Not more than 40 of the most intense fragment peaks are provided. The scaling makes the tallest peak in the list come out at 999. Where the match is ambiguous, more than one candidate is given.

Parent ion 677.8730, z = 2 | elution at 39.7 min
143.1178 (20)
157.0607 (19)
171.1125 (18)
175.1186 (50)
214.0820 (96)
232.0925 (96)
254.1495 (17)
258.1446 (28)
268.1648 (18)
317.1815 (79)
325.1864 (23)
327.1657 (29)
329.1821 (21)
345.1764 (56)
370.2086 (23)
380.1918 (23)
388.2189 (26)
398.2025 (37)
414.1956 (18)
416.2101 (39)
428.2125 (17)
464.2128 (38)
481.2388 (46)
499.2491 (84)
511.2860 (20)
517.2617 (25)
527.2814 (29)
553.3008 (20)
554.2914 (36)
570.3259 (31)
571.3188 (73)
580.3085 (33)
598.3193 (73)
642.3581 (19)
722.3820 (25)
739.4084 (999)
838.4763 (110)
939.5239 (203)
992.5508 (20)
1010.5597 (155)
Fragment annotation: y1 +R 175.1186, y5 571.3188, y6 +A 642.3581, y7 +P 739.4084, y7^2+ 370.2086, y8 +V 838.4763, y9 +T 939.5239, y10 +A 1010.5597, b3 +SSG 232.0925, b4 +L 345.1764, b5 +A 416.2101, b6 +T 517.2617, y5-NH3 554.2914, y7-NH3 722.3820, y10-H2O 992.5508, b2-H2O 157.0607, b3-H2O 214.0820, b4-H2O 327.1657, b5-H2O 398.2025, b6-H2O 499.2491, b7-H2O 598.3193, a4 317.1815, a5 388.2189, internal GL-CO 143.1178, internal GL 171.1125, internal SGL 258.1446, internal VPA 268.1648, internal SGLA 329.1821
Proposed sequence: SSGLATVPAPGLER (99%)
Modified residues: none | Chemical formula: C58H99N17O20 | Mass error: +4.6 ppm | Cleavages seen: 8 of 13 | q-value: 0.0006 | From protein: Phakinin (BFSP2, Q13515) | Protein positions: 90-103 | Protein's organism: Homo sapiens | Neutral mass: 1353.731 Da | Order taken from the database: S1-G3, P10-E13

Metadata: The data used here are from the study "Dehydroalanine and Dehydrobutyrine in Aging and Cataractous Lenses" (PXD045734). The sample was prepared from Homo sapiens. Enzyme used for proteolysis: trypsin. The measurements used Q Exactive as the mass spectrometer and HCD for fragmentation.